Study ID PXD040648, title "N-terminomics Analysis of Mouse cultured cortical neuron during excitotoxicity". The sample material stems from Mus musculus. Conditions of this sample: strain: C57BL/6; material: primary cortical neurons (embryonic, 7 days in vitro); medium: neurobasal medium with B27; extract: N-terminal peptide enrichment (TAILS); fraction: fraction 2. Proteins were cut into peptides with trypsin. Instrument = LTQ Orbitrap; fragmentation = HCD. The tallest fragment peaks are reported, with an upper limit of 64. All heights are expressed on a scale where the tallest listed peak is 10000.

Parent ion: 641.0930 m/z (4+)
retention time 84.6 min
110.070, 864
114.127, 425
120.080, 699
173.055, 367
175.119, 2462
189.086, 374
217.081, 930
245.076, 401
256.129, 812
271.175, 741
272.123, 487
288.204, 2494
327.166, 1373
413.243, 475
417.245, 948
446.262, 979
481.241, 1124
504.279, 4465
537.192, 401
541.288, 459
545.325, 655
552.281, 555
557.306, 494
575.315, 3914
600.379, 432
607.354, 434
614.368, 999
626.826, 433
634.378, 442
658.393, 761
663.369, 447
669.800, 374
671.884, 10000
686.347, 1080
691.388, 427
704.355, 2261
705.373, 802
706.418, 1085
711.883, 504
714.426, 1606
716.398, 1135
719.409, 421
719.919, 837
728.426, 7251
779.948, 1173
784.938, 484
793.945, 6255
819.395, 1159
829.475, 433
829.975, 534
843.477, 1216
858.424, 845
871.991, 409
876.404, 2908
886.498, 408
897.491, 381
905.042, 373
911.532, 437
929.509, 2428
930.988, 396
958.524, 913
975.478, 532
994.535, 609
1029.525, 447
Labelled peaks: 175.119 y1 | 288.204 y2 | 417.245 y3 | 504.279 y4 | 575.315 y5 | 704.355 y6 | 819.395 y7 | 876.404 y8 | 975.478 y9 | 189.086 b2 | 446.262 b4 | 545.325 b5 | 716.398 b7 | 829.475 b8 | 958.524 b9 | 614.368 b11++ | 671.884 b12++ | 728.426 b13++ | 793.945 b14++ | 843.477 b15++ | 871.991 b16++ | 929.509 b17++ | 1029.525 b19++ | 271.175 y2-NH3 | 557.306 y5-H2O | 686.347 y6-H2O | 858.424 y15-NH3++ | 272.123 b3-H2O | 663.369 b12-NH3++ | 719.409 b13-H2O++ | 719.919 b13-NH3++ | 784.938 b14-H2O++ | 173.055 internal GD | 217.081 internal SE | 245.076 internal DE
Likeliest peptide: STTK(me2)VGNIEIK(me2)DLMVGDEASELR
Est. probability: 0.90
Mods: dimethylation on K4 and dimethylation on K11 | Elemental formula: C109H189N29O39S | Calculated mass: 2560.3418 Da | Precursor mass error: +0.4 ppm | Matched intensity: 77% | Cleavages seen: 18 of 22 | Residues the ladder does not order: S1-T2, T3-K4, G6-N7, I10-K11